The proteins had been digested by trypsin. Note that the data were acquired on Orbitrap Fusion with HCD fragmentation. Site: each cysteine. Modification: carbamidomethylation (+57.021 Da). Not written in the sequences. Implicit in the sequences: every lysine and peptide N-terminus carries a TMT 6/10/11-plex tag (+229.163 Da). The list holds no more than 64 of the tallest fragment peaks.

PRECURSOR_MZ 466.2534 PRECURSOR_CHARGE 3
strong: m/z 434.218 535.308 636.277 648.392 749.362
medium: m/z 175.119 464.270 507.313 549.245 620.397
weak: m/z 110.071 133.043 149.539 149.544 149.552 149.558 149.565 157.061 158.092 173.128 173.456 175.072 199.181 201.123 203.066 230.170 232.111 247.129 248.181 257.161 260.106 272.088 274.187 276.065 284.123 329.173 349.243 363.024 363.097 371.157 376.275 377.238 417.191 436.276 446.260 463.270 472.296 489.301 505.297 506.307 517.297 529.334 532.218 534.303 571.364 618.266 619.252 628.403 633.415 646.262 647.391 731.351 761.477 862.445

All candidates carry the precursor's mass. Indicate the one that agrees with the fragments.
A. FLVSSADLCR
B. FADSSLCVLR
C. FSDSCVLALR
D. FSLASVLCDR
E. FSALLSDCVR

E. Matched b and y ions: 2 for A, 2 for B, 3 for C, 5 for D and 12 for E.

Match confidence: almost certain
Fragment annotation:
| m/z | ion |
|---|---|
| 133.043 | imm C(cam) |
| 158.092 | y1-NH3 |
| 173.128 | LS-CO internal |
| 175.072 | SD-CO internal |
| 175.119 | y1 |
| 201.123 | LS internal |
| 203.066 | SD internal |
| 230.170 | tag ion |
| 232.111 | CV-CO internal |
| 257.161 | y2-NH3 |
| 260.106 | CV internal |
| 274.187 | y2 |
| 276.065 | DC internal |
| 349.243 | a1 |
| 363.097 | SDC internal |
| 377.238 | b1 |
| 417.191 | y3-NH3 |
| 434.218 | y3 |
| 436.276 | a2 |
| 446.260 | b2-H2O |
| 464.270 | b2 |
| 507.313 | a3 |
| 517.297 | b3-H2O |
| 532.218 | y4-NH3 |
| 535.308 | b3 |
| 549.245 | y4 |
| 618.266 | y5-H2O |
| 619.252 | y5-NH3 |
| 620.397 | a4 |
| 636.277 | y5 |
| 648.392 | b4 |
| 731.351 | y6-H2O |
| 749.362 | y6 |
| 761.477 | b5 |
| 862.445 | y7 |